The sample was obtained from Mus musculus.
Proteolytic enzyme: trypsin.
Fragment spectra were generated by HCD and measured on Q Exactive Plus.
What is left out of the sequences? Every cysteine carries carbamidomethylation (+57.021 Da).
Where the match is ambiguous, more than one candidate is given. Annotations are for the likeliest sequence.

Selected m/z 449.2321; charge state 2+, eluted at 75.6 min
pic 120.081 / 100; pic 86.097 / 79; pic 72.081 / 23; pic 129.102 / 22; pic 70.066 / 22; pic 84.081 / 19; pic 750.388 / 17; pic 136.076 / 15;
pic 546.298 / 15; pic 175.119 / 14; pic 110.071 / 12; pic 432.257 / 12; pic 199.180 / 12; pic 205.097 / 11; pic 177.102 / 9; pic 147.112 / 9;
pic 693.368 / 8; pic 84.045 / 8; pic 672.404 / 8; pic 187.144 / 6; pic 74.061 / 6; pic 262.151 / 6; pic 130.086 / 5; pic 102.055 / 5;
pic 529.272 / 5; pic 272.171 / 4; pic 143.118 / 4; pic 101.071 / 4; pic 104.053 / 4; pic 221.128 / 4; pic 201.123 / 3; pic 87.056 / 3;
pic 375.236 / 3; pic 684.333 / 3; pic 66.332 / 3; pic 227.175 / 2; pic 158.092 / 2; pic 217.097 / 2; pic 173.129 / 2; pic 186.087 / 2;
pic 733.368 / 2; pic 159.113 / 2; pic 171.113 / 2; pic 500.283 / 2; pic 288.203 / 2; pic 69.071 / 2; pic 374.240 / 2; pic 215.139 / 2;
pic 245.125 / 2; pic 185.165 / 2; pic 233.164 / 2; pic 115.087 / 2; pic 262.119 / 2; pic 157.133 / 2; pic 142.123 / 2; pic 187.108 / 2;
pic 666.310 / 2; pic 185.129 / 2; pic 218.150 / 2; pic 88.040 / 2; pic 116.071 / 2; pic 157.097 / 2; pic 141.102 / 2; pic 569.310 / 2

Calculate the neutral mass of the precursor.
Subtract 1.00728 from the m/z and multiply the result by 2: 896.450 Da.

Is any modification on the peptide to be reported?
None to report.

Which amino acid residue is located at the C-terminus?
R (arginine).

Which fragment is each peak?
175.12 [y1 +R], 262.15 [y2 +S], 375.24 [y3 +L], 432.26 [y4 +G], 546.30 [y5 +N], 693.37 [y6 +F], 750.39 [y7 +G], 205.10 [b2 +FG], 158.09 [y1-NH3], 245.13 [y2-NH3], 529.27 [y5-NH3], 733.37 [y7-NH3], 177.10 [a2], 143.12 [int(GL-CO)], 171.11 [int(GL)], 173.13 [int(LS-CO)], 201.12 [int(LS)], 262.12 [int(FN)], 86.10 [immonium L/I], 87.06 [immonium N], 120.08 [immonium F]

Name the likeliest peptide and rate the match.
1. FGFNGLSR - near certain

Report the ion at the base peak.
The ion at m/z 120.081 is immonium F, corresponding to the immonium ion of phenylalanine.

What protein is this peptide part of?
DnaJ homolog subfamily B member 5 (Dnajb5, O89114), residues 144 to 151.

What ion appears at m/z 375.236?
The identity of the m/z 375.236 peak is y3: the last 3 residues (LSR), charge 1+.

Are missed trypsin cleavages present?
No.